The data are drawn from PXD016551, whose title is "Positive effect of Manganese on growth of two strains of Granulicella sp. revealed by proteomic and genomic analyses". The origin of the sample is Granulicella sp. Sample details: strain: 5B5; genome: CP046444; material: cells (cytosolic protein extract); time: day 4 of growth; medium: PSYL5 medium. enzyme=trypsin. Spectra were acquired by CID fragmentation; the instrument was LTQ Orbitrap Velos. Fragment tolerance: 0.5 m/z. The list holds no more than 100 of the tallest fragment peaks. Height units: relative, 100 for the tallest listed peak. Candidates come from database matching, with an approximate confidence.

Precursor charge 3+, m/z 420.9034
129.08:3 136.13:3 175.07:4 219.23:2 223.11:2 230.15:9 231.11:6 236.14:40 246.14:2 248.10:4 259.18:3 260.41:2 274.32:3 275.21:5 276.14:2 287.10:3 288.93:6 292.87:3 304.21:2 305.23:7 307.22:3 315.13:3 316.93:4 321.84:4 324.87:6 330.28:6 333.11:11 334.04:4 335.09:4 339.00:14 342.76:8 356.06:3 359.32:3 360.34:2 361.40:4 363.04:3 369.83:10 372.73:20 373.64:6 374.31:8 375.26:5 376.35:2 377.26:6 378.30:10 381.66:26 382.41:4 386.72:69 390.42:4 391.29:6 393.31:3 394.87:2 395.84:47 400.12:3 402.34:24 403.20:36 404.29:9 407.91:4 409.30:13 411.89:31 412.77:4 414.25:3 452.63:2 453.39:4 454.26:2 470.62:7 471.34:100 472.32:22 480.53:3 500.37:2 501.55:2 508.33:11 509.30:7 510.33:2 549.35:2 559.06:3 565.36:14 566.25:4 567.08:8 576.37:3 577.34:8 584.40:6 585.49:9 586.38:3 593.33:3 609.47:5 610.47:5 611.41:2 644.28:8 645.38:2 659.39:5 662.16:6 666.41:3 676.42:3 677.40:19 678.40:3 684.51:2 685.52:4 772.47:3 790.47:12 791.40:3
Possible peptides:
- KNGEFTIPGLGK | 50%
- KNGEFTIPGIGK | 50%
Mass alone cannot separate the I and L versions.
Assigned peaks for the first candidate:
374.31  y4
471.34  y5
236.14  y5^2+
584.40  y6
685.52  y7
576.37  b5
677.40  b6
790.47  b7
395.84  b7^2+
386.72  b7-H2O^2+
472.32  y5 13C
678.40  b6 13C
791.40  b7 13C